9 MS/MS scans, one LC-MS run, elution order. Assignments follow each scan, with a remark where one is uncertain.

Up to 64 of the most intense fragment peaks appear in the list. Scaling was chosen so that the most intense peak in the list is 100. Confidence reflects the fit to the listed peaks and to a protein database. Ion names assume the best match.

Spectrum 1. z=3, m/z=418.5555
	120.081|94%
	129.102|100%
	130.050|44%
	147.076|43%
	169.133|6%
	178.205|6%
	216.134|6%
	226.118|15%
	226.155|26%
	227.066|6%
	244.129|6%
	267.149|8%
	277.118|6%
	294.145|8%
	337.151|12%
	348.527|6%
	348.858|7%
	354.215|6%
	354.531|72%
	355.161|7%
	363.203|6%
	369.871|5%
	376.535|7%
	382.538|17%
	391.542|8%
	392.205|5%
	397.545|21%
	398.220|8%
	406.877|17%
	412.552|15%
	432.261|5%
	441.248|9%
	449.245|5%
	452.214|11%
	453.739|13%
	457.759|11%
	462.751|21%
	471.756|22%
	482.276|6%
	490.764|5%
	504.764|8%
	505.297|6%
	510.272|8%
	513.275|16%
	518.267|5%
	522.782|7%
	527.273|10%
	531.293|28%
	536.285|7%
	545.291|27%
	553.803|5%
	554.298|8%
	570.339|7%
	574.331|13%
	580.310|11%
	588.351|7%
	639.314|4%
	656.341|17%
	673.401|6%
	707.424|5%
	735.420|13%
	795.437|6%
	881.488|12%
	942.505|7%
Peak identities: 147.076 y1 | 294.145 y2 | 656.341 y5 | 881.488 y7 | 441.248 y7++ | 505.297 y8++ | 554.298 b9++ | 130.050 y1-NH3 | 277.118 y2-NH3 | 639.314 y5-NH3 | 553.803 y9-H2O++ | 227.066 b2-H2O | 355.161 b3-H2O | 452.214 b4-H2O | 580.310 b5-H2O | 795.437 b7-H2O | 398.220 b7-H2O++ | 942.505 b8-H2O | 471.756 b8-H2O++ | 545.291 b9-H2O++ | 412.552 p-H2O+++ | 216.134 int KS | 226.155 int KP | 244.129 int DK | 363.203 int SKF | 510.272 int SKFF | 588.351 int PKSKF | 735.420 int PKSKFF | 120.081 immonium F
Best hit: EDKPKSKFFQ [95%]

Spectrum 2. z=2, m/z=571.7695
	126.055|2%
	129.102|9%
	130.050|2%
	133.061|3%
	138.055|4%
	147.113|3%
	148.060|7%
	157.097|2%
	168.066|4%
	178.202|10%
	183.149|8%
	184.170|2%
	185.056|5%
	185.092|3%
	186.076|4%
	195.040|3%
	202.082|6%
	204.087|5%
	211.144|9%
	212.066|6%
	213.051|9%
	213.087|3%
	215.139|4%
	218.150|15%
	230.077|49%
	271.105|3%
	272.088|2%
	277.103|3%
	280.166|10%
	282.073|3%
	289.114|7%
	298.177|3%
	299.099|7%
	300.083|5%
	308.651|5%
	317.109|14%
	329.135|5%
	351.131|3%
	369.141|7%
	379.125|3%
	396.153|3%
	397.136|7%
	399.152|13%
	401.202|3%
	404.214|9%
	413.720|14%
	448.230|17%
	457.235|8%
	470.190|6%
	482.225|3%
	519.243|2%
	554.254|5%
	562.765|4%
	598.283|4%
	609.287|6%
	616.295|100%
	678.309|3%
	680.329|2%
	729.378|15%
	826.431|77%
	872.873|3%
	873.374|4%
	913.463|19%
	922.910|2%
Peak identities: 147.113 y1 | 218.150 y2 | 404.214 y4 | 519.243 y5 | 616.295 y6 | 308.651 y6++ | 729.378 y7 | 826.431 y8 | 413.720 y8++ | 913.463 y9 | 457.235 y9++ | 230.077 b2 | 317.109 b3 | 129.102 y1-H2O | 598.283 y6-H2O | 448.230 y9-H2O++ | 212.066 b2-H2O | 213.051 b2-NH3 | 299.099 b3-H2O | 300.083 b3-NH3 | 396.153 b4-H2O | 397.136 b4-NH3 | 202.082 a2 | 289.114 a3 | 562.765 p-H2O++ | 157.097 int SP-CO | 183.149 int PL-CO | 185.092 int SP | 211.144 int PL | 213.087 int PD | 280.166 int SPL-H2O | 298.177 int SPL | 399.152 int PDAD | 470.190 int PDADA | 609.287 int PLPDAD
Best hit: DNSPLPDADAK [99%]

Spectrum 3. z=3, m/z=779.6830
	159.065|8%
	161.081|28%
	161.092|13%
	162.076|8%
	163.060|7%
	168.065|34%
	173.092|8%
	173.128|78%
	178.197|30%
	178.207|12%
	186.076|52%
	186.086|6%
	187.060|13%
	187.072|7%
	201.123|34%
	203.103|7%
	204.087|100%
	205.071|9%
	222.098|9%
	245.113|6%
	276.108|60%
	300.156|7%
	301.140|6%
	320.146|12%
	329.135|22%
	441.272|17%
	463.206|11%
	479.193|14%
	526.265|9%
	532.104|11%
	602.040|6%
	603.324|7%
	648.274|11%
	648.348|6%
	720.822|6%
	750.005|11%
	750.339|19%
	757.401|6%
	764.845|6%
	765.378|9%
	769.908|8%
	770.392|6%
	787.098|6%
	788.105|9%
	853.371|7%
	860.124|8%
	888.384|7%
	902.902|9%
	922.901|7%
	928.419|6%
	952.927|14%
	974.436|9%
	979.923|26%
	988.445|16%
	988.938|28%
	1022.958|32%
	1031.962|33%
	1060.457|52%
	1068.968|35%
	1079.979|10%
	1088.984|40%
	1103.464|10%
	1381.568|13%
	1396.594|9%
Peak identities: 161.092 y2 | 1068.968 y22++ | 201.123 b2 | 952.927 b19++ | 988.445 b20++ | 1031.962 b21++ | 1088.984 b22++ | 902.902 y18-H2O++ | 974.436 y20-NH3++ | 1060.457 y22-NH3++ | 1022.958 b21-H2O++ | 1079.979 b22-H2O++ | 173.128 a2
Best hit: TVGDAANQGKADGDRTMTDASNAA [60%]

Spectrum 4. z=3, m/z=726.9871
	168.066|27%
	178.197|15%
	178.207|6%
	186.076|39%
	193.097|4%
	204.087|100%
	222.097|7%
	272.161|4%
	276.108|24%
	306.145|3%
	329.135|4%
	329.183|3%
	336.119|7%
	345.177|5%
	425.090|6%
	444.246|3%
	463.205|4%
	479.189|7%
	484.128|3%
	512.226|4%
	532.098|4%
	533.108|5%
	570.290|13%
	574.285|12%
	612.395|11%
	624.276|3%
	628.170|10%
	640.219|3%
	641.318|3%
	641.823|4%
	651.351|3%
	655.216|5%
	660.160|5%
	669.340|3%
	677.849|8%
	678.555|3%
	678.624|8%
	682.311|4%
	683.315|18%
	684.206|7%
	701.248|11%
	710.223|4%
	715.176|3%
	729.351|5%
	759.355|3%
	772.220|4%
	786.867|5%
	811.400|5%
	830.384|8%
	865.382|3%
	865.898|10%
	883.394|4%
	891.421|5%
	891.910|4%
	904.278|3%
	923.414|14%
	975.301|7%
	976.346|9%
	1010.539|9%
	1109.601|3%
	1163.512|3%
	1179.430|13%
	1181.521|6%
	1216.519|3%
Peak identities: 729.351 y14++ | 786.867 y15++ | 830.384 y16++ | 865.898 y17++ | 923.414 y18++ | 891.421 y18-CH4SO++ | 306.145 a3
Best hit: (ac)-AGYDASDAANQGKADAHRTM(ox)A [90%]

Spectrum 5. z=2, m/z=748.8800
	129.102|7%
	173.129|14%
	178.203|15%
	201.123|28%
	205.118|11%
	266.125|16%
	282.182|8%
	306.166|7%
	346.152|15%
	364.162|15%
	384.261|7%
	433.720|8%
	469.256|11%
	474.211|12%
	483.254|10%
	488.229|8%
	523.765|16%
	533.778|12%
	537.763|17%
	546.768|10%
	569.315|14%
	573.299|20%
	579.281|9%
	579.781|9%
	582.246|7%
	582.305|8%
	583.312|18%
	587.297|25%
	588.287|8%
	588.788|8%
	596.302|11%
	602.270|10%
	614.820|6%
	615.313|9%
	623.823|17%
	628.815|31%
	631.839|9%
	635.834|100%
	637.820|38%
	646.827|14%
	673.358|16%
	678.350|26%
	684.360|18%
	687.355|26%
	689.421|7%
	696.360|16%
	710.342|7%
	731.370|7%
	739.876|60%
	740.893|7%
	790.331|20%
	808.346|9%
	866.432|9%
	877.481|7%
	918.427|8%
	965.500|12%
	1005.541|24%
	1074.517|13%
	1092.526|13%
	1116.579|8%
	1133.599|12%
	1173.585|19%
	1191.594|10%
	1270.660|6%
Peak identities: 205.118 y2 | 306.166 y3 | 689.421 y7 | 877.481 y9 | 1005.541 y11 | 1133.599 y12 | 1270.660 y13 | 635.834 y13++ | 684.360 y14++ | 364.162 b3 | 808.346 b8 | 1092.526 b11 | 546.768 b11++ | 1191.594 b12 | 596.302 b12++ | 646.827 b13++ | 696.360 b14++ | 1116.579 y12-NH3 | 346.152 b3-H2O | 474.211 b4-H2O | 602.270 b6-H2O | 790.331 b8-H2O | 918.427 b9-H2O | 488.229 b10-H2O++ | 1074.517 b11-H2O | 537.763 b11-H2O++ | 1173.585 b12-H2O | 587.297 b12-H2O++ | 637.820 b13-H2O++ | 687.355 b14-H2O++ | 739.876 p-H2O++ | 173.129 int VT-CO | 201.123 int VT | 266.125 int HQ | 384.261 int KGVV
Best hit: EPHQGAGMKGVVTVS [99%]

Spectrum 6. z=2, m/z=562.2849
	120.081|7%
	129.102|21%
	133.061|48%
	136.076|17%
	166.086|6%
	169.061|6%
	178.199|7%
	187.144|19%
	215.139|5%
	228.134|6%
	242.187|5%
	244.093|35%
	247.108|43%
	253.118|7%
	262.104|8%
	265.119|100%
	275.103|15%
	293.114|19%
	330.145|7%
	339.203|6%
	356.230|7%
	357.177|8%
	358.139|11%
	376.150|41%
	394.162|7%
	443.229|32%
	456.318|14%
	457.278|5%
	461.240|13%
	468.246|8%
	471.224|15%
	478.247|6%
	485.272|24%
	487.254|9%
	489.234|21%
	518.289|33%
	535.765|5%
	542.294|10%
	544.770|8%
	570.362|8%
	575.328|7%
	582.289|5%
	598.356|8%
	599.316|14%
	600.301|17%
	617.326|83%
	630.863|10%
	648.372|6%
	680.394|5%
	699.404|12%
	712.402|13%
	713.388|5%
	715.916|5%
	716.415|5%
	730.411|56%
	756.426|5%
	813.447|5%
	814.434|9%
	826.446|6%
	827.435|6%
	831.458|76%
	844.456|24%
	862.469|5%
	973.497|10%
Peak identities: 133.061 y2 | 262.104 y3 | 376.150 y4 | 489.234 y5 | 617.326 y6 | 730.411 y7 | 831.458 y8 | 293.114 b2 | 394.162 b3 | 862.469 b7 | 244.093 y3-H2O | 358.139 y4-H2O | 471.224 y5-H2O | 599.316 y6-H2O | 600.301 y6-NH3 | 712.402 y7-H2O | 713.388 y7-NH3 | 813.447 y8-H2O | 814.434 y8-NH3 | 275.103 b2-H2O | 844.456 b7-H2O | 973.497 b8-H2O | 487.254 b8-H2O++ | 265.119 a2 | 187.144 int TI-CO | 215.139 int TI | 228.134 int IN | 242.187 int IK | 356.230 int KIN | 357.177 int INE | 456.318 int TIKI | 485.272 int KINE | 136.076 immonium Y
Best hit: EYTIKINEGG [99%]

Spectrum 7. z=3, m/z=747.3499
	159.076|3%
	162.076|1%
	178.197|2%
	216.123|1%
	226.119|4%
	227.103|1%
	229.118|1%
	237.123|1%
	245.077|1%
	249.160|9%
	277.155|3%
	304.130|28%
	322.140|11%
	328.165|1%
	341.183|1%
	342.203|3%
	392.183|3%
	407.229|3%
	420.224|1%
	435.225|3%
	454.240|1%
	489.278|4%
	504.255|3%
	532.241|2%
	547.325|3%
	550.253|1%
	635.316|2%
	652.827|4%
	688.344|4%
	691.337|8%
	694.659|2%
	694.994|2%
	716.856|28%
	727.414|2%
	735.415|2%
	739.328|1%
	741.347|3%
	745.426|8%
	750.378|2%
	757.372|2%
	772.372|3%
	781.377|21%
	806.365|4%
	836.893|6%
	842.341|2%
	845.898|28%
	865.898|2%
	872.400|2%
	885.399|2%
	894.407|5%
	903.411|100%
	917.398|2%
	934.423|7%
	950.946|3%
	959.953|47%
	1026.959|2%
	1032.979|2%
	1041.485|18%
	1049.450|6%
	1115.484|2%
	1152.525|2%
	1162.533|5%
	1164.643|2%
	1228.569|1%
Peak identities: 694.659 y18+++ | 159.076 b2 | 322.140 b3 | 435.225 b4 | 550.253 b5 | 304.130 b3-H2O | 532.241 b5-H2O | 407.229 a4 | 741.347 p-H2O+++ | 694.994 y18+++ 13C
Best hit: TGYIDGDVWIWSIPSVTTDD [35%]; or ASYNPNDSVLDGSSLPSSKGGST [10%]

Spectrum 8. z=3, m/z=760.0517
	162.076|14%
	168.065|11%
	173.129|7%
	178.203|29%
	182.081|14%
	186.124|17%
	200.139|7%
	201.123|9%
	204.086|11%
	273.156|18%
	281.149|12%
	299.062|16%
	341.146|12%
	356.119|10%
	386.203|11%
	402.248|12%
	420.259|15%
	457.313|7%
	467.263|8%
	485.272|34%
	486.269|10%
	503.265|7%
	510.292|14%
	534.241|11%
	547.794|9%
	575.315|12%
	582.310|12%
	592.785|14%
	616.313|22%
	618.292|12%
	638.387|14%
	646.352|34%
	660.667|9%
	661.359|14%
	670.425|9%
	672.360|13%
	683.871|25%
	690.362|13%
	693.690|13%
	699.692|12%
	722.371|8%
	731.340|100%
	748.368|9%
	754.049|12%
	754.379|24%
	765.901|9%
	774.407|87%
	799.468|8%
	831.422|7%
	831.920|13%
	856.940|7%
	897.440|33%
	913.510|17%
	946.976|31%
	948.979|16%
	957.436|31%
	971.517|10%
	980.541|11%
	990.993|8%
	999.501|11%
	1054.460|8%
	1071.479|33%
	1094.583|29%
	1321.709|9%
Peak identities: 182.081 y1 | 281.149 y2 | 510.292 y4 | 638.387 y5 | 980.541 y8 | 1094.583 y9 | 547.794 y9++ | 1321.709 y11 | 661.359 y11++ | 774.407 y13++ | 831.920 y14++ | 897.440 y15++ | 946.976 y16++ | 722.371 y19+++ | 386.203 b4 | 485.272 b5 | 616.313 b6 | 731.340 b7 | 957.436 b9 | 1071.479 b10 | 592.785 b11++ | 948.979 b17++ | 999.501 b18++ | 765.901 y13-NH3++ | 467.263 b5-H2O | 1054.460 b10-NH3 | 990.993 b18-NH3++ | 754.049 p-H2O+++ | 754.379 p-NH3+++ | 173.129 int TV-CO | 186.124 int GK | 201.123 int TV | 273.156 int SGK | 341.146 int PEN | 457.313 int VKKT
Best hit: (ac)-ASGKVMDPENLNENVKKTVY [99%]

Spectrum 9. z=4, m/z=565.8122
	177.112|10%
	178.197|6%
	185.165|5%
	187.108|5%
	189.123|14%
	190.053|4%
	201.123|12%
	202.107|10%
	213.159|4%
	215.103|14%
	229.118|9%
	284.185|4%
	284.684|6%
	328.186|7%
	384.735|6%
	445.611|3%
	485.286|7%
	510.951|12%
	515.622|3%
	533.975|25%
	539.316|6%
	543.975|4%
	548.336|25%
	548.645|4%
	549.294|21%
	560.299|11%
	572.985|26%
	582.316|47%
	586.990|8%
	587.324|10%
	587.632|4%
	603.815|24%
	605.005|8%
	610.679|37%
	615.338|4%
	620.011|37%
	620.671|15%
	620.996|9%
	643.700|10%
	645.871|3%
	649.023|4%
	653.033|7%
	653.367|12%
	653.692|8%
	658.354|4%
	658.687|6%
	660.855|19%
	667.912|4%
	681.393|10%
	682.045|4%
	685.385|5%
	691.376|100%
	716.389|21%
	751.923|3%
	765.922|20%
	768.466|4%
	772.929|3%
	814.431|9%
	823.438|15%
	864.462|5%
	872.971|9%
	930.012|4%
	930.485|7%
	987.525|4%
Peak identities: 189.123 y2 | 685.385 y13++ | 560.299 b10++ | 603.815 b11++ | 716.389 b13++ | 765.922 b14++ | 510.951 b14+++ | 823.438 b15++ | 549.294 b15+++ | 872.971 b16++ | 582.316 b16+++ | 620.011 b17+++ | 653.033 b18+++ | 691.376 b19+++ | 814.431 b15-H2O++ | 864.462 b16-NH3++ | 185.165 int VI-CO | 187.108 int SV | 201.123 int VE-CO | 213.159 int VI | 215.103 int VD | 229.118 int VE | 328.186 int DVI | 539.316 int PKVDV | 653.367 b18+++ 13C
Best hit: VRSRFSASVESPKVDVIVDLG [99%]

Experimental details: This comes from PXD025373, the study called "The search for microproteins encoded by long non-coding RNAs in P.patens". Source organism: Physcomitrium patens. Peptidomic mass spectrometry of the moss Physcomitrella patens was used to validate translation of small open reading frames predicted in long non-coding RNAs. Experimental condition: material: gametophore; extract: endogenous peptides. There was no protease digestion in this experiment. Acquisition: HCD on Q Exactive HF.